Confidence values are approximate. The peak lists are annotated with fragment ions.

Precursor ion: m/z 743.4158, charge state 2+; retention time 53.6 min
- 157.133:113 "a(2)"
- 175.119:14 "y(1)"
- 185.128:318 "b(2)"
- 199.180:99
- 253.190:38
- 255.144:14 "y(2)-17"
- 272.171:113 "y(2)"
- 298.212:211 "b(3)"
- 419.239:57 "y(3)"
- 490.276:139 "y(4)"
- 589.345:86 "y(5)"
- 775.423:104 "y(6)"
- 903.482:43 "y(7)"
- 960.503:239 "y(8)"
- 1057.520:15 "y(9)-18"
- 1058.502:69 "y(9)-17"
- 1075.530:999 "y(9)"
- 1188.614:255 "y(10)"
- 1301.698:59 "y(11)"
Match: IALIDGQWVAFPR - 0.99
Mods: none | Molecular formula: C71H108N18O17 | Calculated monoisotopic mass: 1484.8140 Da | Explained intensity: 95% | Bonds covered: 11 of 12 | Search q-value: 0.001 | Measured neutral mass: 1484.817 Da

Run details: The digestion used trypsin. The measurements were made on Q Exactive HF.